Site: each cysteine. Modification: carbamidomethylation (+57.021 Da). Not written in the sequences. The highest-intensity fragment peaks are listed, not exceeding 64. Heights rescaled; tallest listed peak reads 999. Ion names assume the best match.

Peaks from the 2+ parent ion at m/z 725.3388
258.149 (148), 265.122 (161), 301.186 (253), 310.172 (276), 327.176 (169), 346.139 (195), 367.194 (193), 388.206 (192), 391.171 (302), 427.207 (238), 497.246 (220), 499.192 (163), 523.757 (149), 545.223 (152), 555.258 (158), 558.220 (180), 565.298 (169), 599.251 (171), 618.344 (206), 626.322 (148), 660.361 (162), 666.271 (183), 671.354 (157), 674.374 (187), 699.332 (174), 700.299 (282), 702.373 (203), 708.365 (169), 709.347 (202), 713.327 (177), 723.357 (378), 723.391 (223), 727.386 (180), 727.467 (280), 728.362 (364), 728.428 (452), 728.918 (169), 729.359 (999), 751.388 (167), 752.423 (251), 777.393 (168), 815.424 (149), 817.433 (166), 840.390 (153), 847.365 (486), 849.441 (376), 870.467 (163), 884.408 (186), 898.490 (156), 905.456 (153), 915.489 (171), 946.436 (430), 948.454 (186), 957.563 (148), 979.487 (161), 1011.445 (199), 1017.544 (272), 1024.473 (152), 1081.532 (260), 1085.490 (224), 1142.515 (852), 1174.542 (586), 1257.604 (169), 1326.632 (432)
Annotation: [(310.17, "y2 +YK"), (599.25, "y4 +CE"), (700.30, "y5 +T"), (847.37, "y6 +F"), (946.44, "y7 +V"), (1174.54, "y9 +DI"), (1011.45, "b8")]
Best hit: FQDIVFTCEYK
Certainty: very high, 99%
Not ruled out: nothing close
Elemental formula: C67H96N14O20S; Calculated monoisotopic mass: 1448.6646 Da; Mass error: -1.1 ppm; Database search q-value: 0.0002; Order not fixed by the main ion series: F1-Q2, D3-I4, Y10-K11

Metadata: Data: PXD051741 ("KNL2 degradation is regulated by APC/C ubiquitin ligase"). Sample: Arabidopsis thaliana. The sample: extract: IgG bead affinity purification, in-gel tryptic digest. Protease used: trypsin. Acquisition was done on maXis.